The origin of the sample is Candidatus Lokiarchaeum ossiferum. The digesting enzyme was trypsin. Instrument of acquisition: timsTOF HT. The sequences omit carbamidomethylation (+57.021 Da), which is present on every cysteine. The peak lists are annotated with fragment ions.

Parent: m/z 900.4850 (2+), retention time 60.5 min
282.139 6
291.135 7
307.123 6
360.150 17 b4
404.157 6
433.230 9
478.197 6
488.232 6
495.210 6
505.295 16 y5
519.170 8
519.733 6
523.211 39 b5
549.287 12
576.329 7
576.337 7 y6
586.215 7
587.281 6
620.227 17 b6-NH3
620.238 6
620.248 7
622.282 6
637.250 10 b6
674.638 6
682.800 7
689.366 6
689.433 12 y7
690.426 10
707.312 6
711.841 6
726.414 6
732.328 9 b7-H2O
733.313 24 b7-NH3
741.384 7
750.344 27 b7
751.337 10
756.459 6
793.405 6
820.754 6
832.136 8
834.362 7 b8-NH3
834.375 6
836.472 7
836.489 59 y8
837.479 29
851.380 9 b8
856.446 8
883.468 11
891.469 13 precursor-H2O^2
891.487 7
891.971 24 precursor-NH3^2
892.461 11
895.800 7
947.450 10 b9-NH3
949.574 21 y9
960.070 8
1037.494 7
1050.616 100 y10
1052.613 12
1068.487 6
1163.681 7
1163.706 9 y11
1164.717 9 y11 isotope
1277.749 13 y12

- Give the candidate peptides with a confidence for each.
  TSGNYNITIFLASASLK
Certainty: 0.99